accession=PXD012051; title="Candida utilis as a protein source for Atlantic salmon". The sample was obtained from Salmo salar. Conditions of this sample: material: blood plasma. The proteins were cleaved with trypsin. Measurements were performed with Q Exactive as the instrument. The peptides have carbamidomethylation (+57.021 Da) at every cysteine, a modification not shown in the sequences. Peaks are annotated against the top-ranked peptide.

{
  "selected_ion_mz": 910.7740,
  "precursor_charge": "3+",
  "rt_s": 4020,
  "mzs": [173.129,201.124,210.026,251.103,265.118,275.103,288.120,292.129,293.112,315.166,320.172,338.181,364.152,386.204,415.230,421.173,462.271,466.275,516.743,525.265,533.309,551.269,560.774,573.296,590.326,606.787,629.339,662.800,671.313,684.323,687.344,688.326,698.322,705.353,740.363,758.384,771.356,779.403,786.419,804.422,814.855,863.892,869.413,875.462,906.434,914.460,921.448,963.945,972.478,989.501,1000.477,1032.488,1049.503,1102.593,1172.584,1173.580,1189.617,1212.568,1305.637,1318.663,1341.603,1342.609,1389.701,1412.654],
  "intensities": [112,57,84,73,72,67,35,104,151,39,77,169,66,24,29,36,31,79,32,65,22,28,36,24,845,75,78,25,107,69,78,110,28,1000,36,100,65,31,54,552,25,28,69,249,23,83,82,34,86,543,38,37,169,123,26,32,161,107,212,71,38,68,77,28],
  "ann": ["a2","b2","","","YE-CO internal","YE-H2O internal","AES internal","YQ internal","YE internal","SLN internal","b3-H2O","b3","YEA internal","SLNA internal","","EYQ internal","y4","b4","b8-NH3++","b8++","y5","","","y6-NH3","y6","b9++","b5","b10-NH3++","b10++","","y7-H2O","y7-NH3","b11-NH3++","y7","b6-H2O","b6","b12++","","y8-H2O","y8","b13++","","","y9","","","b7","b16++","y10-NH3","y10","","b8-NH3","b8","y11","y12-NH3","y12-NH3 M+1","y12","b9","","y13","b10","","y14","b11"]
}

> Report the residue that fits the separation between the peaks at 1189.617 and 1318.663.
Gap 129.046: glutamate (E), residue mass 129.043.

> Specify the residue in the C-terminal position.
Arginine [R].

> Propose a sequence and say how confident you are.
SLHKYEYQYEAESLNAVN(deam)GASSLR (prob. 99%)